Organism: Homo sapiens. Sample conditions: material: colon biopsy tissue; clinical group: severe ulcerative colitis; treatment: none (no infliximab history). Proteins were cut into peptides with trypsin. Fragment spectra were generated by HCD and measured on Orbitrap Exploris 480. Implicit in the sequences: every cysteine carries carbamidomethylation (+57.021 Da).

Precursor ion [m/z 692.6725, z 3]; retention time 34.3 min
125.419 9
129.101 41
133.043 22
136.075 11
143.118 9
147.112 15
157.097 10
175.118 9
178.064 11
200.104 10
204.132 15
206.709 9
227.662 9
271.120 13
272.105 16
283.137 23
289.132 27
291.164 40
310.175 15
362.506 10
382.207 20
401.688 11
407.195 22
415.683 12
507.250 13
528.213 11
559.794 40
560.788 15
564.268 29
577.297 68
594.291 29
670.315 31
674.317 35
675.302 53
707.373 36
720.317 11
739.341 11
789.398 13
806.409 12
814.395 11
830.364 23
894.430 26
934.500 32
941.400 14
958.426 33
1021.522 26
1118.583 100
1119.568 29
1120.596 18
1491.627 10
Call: CKPGQVCQPSGGILSCVTK (0.99)
Chemical formula: C85H146N26O28S3; Error: -0.3 ppm; Matched intensity: 50%; Cleavages seen: 9 of 18; Source protein: IgGFc-binding protein (FCGBP, Q9Y6R7); Organism: Homo sapiens; Measured neutral mass: 2074.996 Da; Peptide ends: one end was not made by the enzyme; Residues the ladder does not order: C1-K2, P3-C7, G11-I13, C16-T18
Annotation:
125.419 9 ?
129.101 41 y1-H2O
133.043 22 a1
136.075 11 ?
143.118 9 ?
147.112 15 y1
157.097 10 ?
175.118 9 ?
178.064 11 ?
200.104 10 ?
204.132 15 ?
206.709 9 ?
227.662 9 ?
271.120 13 b2-H2O
272.105 16 b2-NH3
283.137 23 int. PGQ
289.132 27 b2
291.164 40 ?
310.175 15 ?
362.506 10 ?
382.207 20 int. PGQV
401.688 11 ?
407.195 22 ?
415.683 12 b7++
507.250 13 y4
528.213 11 ?
559.794 40 y11++
560.788 15 ?
564.268 29 ?
577.297 68 ?
594.291 29 y5
670.315 31 ?
674.317 35 ?
675.302 53 ?
707.373 36 y6
720.317 11 ?
739.341 11 ?
789.398 13 ?
806.409 12 ?
814.395 11 ?
830.364 23 b7
894.430 26 y17++
934.500 32 y9
941.400 14 b8-NH3
958.426 33 b8
1021.522 26 y10
1118.583 100 y11
1119.568 29 ?
1120.596 18 ?
1491.627 10 ?